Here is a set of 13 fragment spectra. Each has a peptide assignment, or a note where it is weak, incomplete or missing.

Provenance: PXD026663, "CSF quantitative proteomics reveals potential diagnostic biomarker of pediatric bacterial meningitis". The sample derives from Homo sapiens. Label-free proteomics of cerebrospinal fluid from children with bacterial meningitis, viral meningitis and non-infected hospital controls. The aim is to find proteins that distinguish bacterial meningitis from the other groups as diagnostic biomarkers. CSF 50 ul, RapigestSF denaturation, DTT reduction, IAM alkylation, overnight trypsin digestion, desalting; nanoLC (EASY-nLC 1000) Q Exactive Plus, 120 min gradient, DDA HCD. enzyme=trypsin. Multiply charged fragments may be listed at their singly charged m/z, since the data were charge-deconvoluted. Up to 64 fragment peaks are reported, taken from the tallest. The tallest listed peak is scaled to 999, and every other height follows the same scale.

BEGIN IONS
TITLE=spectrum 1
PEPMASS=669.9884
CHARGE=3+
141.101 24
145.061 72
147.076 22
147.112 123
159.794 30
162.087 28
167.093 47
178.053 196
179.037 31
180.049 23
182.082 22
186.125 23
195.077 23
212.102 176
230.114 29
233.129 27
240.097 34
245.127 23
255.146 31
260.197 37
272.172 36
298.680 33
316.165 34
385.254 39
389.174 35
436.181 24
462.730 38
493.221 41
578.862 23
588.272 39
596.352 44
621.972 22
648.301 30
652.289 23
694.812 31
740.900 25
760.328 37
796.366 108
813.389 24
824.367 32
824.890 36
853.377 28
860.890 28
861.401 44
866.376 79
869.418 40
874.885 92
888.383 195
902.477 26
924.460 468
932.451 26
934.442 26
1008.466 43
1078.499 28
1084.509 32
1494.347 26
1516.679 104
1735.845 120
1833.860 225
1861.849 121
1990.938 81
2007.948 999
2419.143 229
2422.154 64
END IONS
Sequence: unidentified

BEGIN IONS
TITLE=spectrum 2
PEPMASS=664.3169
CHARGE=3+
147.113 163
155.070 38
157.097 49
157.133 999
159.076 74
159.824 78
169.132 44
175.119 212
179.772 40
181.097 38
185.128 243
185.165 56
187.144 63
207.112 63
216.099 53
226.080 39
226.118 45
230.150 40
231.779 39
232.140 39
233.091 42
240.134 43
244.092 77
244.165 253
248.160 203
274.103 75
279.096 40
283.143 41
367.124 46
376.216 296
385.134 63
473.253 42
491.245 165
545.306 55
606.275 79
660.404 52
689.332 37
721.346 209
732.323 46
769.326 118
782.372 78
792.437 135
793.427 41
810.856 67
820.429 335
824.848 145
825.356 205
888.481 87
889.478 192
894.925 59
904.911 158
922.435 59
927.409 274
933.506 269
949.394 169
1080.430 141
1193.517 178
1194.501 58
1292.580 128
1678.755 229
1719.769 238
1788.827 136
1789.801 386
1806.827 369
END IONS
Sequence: AIQDGTIVLMGTYDDGATK and a sodium ion in place of a proton (+21.982 Da), position not fixed by the fragments
Probability: 90%
Fragment annotation: a2 at 157.133; y17-NH3 at 1789.801; y17 at 1806.827; b8 at 820.429; y4 at 376.216; y9 at 927.409; b9 at 933.506; b2 at 185.128; y16 at 1678.755; b7 at 721.346; y2 at 248.160; y5 at 491.245; y1 at 147.113; y17-H2O at 1788.827; y7 at 769.326; y6 at 606.275; internal-DGA at 244.092; internal-GT at 159.076; y17-H2O 2+ at 894.925; y2-H2O at 230.150; internal-YD at 279.096

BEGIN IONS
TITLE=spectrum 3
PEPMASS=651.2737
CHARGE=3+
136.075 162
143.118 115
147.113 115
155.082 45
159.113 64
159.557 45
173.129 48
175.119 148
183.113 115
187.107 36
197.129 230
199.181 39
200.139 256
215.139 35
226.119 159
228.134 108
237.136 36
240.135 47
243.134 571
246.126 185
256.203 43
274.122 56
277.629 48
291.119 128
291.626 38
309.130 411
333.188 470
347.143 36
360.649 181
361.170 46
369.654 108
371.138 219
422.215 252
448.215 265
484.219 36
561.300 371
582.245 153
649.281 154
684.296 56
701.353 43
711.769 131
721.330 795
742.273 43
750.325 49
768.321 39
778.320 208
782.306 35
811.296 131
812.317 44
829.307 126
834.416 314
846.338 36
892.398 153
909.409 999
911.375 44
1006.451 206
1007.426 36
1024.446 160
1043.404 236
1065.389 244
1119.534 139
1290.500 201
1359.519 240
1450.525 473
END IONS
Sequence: NGHIC[Carbamidomethyl]C[Carbamidomethyl]SVDPQC[Carbamidomethyl]LQEL with a sodium ion in place of a proton (+21.982 Da); the site is not settled
Probability: 90%
Fragment annotation: y2-H2O at 243.134; b12 at 1450.525; b3 at 309.130; b4 at 422.215; b9 at 1065.389; b11 at 1290.500; y8 at 1024.446; b5 at 582.245; b7-H2O at 811.296; b3-H2O at 291.119; b7 at 829.307; b6 at 742.273; b5 2+ at 291.626; b14 2+ at 846.338; b13 2+ at 782.306

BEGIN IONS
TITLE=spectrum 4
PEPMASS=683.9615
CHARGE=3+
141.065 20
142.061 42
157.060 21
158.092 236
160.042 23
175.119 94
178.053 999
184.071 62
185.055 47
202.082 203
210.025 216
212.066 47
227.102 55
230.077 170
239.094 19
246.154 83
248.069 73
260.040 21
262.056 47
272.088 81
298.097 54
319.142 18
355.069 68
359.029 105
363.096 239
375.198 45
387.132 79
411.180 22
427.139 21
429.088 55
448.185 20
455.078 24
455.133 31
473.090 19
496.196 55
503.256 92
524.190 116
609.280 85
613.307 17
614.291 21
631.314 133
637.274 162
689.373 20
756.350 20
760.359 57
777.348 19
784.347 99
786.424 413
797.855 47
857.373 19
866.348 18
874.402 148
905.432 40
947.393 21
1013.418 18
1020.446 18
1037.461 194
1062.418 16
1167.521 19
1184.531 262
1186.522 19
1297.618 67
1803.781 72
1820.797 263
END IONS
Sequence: [Carbamidomethyl]-GDPEC[Carbamidomethyl]HLFYNEQQEAR
Probability: 60%
Not ruled out: GD[Carbamidomethyl]PEC[Carbamidomethyl]HLFYNEQQEAR [15%]
The site of the modification is ambiguous.
Fragment annotation (first sequence): y14 at 1820.797; y9 at 1184.531; y1-NH3 at 158.092; a2 at 202.082; y8 at 1037.461; b2 at 230.077; internal-PEC[Carbamidomethyl]HL at 637.274; y7 at 874.402; y5 at 631.314; internal-PEC[Carbamidomethyl]H at 524.190; internal-PEC[Carbamidomethyl]HLF at 784.347; y1 at 175.119; y4 at 503.256; y2 at 246.154; internal-PEC[Carbamidomethyl] at 387.132; y14-NH3 at 1803.781; y10 at 1297.618; y6 at 760.359; y12 2+ at 797.855; b2-H2O at 212.066; y3 at 375.198; internal-C[Carbamidomethyl]HL at 411.180; internal-EC[Carbamidomethyl]H at 427.139; y5-NH3 at 614.291; y7-NH3 at 857.373; y8-NH3 at 1020.446; b8 at 1013.418; b7 at 866.348; y5-H2O at 613.307

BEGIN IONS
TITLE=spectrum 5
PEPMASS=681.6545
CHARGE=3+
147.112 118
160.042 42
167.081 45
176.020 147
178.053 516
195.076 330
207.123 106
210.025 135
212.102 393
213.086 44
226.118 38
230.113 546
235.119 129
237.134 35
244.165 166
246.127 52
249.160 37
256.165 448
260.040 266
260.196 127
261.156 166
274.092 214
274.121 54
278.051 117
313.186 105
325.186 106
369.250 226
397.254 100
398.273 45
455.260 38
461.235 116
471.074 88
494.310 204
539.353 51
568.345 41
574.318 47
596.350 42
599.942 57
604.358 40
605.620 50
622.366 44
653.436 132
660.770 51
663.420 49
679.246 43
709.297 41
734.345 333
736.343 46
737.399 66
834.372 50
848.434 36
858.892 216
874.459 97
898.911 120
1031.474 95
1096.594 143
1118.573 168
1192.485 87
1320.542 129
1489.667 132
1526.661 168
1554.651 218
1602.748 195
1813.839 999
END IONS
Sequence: TQPNLD[Dehydrated]NC[Carbamidomethyl]PFHDQPHLK
Probability: 85%
Chemical formula: C89H131N27O27S
Residues the ladder does not order: T1-Q2, D6-C8, P9-F10
Fragment annotation: y15 at 1813.839; b2 at 230.113; b2-H2O at 212.102; y14 2+ at 858.892; y4 at 494.310; y13 at 1602.748; y9 at 1118.573; y12 at 1489.667; y2 at 260.196; y15-NH3 2+ at 898.911; y1 at 147.112; internal-PNL at 325.186; y3 at 397.254; y7 at 874.459; y6 at 737.399; y12-H2O 2+ at 736.343; b2-NH3 at 213.086; y5 at 622.366

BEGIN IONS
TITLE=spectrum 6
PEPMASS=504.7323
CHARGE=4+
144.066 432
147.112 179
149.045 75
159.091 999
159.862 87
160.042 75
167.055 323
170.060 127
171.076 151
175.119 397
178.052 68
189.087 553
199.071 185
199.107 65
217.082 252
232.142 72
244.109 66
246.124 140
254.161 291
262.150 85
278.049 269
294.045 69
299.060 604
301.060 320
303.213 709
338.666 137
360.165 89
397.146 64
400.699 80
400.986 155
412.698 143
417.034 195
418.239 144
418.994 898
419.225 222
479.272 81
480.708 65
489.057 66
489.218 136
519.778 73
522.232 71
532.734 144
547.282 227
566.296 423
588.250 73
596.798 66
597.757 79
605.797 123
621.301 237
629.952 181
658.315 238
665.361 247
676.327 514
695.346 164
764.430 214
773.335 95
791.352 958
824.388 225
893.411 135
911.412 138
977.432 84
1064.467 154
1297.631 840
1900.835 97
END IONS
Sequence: [Carbamidomethyl]-APRPQSEESWDEEDKR
Probability: 85%
Chemical formula: C83H126N26O33
Residues the ladder does not order: P2-P4, Q5-E8
Fragment annotation: immonium W at 159.091; y6 at 791.352; y2 at 303.213; y5 at 676.327; y1 at 175.119; y5-H2O at 658.315; y4 at 547.282; y15 3+ at 629.952; internal-PRPQSE at 695.346; y8 at 1064.467; y3 at 418.239; y8 2+ at 532.734; y5 2+ at 338.666; y7 2+ at 489.218; y6-H2O at 773.335; y7 at 977.432; b4 at 479.272; y9-H2O 2+ at 588.250; y7-NH3 2+ at 480.708

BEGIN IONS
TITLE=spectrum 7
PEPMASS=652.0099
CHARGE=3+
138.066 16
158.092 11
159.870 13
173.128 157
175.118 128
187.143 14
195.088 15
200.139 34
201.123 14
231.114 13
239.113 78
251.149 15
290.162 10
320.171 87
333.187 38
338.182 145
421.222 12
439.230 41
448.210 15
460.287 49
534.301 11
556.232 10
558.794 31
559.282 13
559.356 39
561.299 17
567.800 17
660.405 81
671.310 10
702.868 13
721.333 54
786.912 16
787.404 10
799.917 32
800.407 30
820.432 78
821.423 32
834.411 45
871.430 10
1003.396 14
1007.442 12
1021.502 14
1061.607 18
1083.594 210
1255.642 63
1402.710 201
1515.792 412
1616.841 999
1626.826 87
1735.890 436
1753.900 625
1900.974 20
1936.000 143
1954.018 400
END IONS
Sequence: SLHTLFGDKLC[Carbamidomethyl]TVATLR with a sodium ion in place of a proton (+21.982 Da) (unlocalised)
Probability: 90%
Fragment annotation: y14 at 1616.841; y15 at 1753.900; y15-H2O at 1735.890; y13 at 1515.792; prec at 1954.018; y12 at 1402.710; a2 at 173.128; b3 at 338.182; y1 at 175.118; b3-H2O at 320.171; y6 at 660.405; internal-HT at 239.113; y7 at 820.432; y11 at 1255.642; y4 at 460.287; b4 at 439.230; y5 at 559.356; y14-H2O 2+ at 799.917; b10-H2O 2+ at 558.794; y14-NH3 2+ at 800.407; y9 at 1061.607; b10 2+ at 567.800; internal-LH at 251.149; b9 at 1021.502; b2 at 201.123; b10-NH3 2+ at 559.282; b4-H2O at 421.222; b5-H2O at 534.301; y1-NH3 at 158.092

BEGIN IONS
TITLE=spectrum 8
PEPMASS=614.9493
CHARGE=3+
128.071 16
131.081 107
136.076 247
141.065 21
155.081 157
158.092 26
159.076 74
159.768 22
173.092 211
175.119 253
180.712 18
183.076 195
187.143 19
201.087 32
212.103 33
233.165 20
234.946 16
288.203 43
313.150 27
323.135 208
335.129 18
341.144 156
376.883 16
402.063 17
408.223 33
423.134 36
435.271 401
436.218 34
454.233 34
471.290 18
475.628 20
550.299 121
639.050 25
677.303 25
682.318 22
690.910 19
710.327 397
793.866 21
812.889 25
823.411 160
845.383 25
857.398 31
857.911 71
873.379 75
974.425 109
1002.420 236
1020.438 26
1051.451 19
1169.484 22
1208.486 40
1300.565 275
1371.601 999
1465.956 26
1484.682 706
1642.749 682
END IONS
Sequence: EAGTLAYYEIC[Carbamidomethyl]DFLR plus a sodium ion in place of a proton (+21.982 Da), site not determined
Probability: 90%
Fragment annotation: y10 at 1371.601; y11 at 1484.682; y13 at 1642.749; y3 at 435.271; y5 at 710.327; y9 at 1300.565; y1 at 175.119; immonium Y at 136.076; b9-H2O at 1002.420; a2 at 173.092; b2-H2O at 183.076; y6 at 823.411; b4-H2O at 341.144; y4 at 550.299; y7 at 974.425; internal-GT-CO at 131.081; internal-GT at 159.076; y2 at 288.203; internal-C[Carbamidomethyl]DF at 423.134; b5-H2O at 454.233; b2 at 201.087; y14 2+ at 857.398; y1-NH3 at 158.092; b9 at 1020.438; y10-H2O 2+ at 677.303; internal-GT-H2O at 141.065

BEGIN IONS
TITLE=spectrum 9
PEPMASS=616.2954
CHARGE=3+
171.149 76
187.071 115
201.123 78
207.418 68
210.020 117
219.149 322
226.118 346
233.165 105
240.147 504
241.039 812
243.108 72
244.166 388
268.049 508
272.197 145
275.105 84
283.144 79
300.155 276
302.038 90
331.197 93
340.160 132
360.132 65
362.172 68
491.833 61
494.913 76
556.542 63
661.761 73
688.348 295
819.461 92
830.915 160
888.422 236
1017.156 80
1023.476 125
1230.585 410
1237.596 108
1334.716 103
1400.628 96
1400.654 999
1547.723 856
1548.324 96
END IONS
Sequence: ADLFYDVEALDLESPK and a sodium ion in place of a proton (+21.982 Da), position not fixed by the fragments
Probability: 90%
Fragment annotation: y12 at 1400.654; y13 at 1547.723; y2 at 244.166; y6 at 688.348; b3 at 300.155; y15 2+ at 888.422; y14 2+ at 830.915; b2 at 187.071; y11 at 1237.596; y3 at 331.197

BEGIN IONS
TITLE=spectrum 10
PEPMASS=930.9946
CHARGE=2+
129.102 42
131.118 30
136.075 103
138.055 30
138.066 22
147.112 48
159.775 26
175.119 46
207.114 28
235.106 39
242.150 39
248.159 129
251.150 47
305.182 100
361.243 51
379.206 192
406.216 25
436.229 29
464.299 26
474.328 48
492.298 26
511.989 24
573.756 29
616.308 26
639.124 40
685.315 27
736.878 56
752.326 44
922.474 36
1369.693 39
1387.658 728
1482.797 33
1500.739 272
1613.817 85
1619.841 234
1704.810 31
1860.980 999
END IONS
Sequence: LQHLENELTH[Carbamidomethyl]DIITK
Probability: 40%
Not ruled out: LQHLENELTHD[Carbamidomethyl]IITK [10%]; LQHLENE[Carbamidomethyl]LTHDIITK [10%]; LQHLE[Carbamidomethyl]NELTHDIITK [10%]
The site of the modification is ambiguous.
Fragment annotation (first sequence): prec at 1860.980; b11 at 1387.658; b12 at 1500.739; y13 at 1619.841; b3 at 379.206; y2 at 248.159; b13 at 1613.817; y3 at 361.243; y4 at 474.328; y1 at 147.112; internal-HL at 251.150; y1-H2O at 129.102; b2 at 242.150; y11 at 1369.693; prec-NH3 2+ at 922.474; y12 at 1482.797; b11-H2O 2+ at 685.315; b4 at 492.298; a4 at 464.299

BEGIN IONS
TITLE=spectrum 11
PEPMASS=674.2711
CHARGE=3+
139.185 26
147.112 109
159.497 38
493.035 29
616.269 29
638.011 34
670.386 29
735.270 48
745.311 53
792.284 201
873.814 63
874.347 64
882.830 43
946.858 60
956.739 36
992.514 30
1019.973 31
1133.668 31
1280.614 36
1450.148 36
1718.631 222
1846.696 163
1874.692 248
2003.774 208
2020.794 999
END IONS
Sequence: SQREDEEEEEGENYQK with a sodium ion in place of a proton (+21.982 Da) (unlocalised)
Probability: 40%
Fragment annotation: prec at 2020.794; b15 at 1874.692; b13 2+ at 792.284; a15 at 1846.696; y1 at 147.112; b7 at 874.347; b14 2+ at 873.814; b6 at 745.311; b12 2+ at 735.270; b5 at 616.269

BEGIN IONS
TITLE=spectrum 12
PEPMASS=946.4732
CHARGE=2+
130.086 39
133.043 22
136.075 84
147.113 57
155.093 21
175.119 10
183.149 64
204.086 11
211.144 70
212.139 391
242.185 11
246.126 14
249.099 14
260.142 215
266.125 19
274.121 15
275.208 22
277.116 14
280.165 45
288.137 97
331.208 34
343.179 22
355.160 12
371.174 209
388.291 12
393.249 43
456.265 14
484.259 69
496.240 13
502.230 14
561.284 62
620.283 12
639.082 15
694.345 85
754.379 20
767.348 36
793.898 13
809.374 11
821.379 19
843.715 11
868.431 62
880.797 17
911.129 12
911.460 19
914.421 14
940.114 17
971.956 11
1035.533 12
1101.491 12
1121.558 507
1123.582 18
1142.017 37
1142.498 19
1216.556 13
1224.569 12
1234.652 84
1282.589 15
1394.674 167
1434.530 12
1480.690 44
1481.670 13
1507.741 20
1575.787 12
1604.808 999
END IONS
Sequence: [Carbamidomethyl]-VMPIC[Carbamidomethyl]LPSKDYAEVGR
Probability: 65%
Not ruled out: VM[Carbamidomethyl]PIC[Carbamidomethyl]LPSKDYAEVGR [5%]
The site of the modification is ambiguous.
Fragment annotation (first sequence): y14 at 1604.808; y10 at 1121.558; a2 at 260.142; internal-PIC[Carbamidomethyl] at 371.174; y12 at 1394.674; b2 at 288.137; y6 at 694.345; immonium Y at 136.075; y11 at 1234.652; internal-PI at 211.144; internal-PIC[Carbamidomethyl]L at 484.259; internal-PI-CO at 183.149; b7 at 868.431; y10 2+ at 561.284; y3 at 331.208; immonium C(cam) at 133.043; y13 at 1507.741; y13 2+ at 754.379; internal-IC[Carbamidomethyl] at 274.121; internal-IC[Carbamidomethyl]-CO at 246.126; y14-H2O 2+ at 793.898; y7 at 809.374; y1 at 175.119

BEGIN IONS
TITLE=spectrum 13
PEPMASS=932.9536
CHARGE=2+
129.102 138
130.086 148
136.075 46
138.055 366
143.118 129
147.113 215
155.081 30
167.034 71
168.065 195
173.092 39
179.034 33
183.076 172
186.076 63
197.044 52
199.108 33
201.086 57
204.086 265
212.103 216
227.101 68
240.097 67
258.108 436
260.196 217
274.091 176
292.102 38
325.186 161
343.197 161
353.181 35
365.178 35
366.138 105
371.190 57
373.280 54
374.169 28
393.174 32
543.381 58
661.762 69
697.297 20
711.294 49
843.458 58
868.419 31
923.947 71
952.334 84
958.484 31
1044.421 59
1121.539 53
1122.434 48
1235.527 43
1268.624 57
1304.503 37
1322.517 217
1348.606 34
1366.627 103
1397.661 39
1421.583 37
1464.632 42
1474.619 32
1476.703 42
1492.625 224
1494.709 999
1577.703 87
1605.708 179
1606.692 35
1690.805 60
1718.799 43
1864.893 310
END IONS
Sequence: EAGIPEFYDYDVALIK + a sodium ion in place of a proton (+21.982 Da) (site open)
Probability: 90%
Fragment annotation: y12 at 1494.709; b3 at 258.108; prec at 1864.893; b13 at 1492.625; y2 at 260.196; b11 at 1322.517; y1 at 147.113; b14 at 1605.708; b2-H2O at 183.076; a4 at 343.197; y1-NH3 at 130.086; y1-H2O at 129.102; a14 at 1577.703; prec-H2O 2+ at 923.947; internal-PE at 227.101; b3-H2O at 240.097; a15 at 1690.805; y5 at 543.381; y7 at 843.458; b4 at 371.190; b2 at 201.086; y10 at 1268.624; y3 at 373.280; y9 at 1121.539; immonium Y at 136.075; b15 at 1718.799; y12-H2O at 1476.703; a13 at 1464.632; y11 at 1397.661; a2 at 173.092; b11-H2O at 1304.503; b12 at 1421.583; b4-H2O at 353.181; internal-PE-CO at 199.108; b13-H2O at 1474.619; y8 at 958.484; internal-PEF at 374.169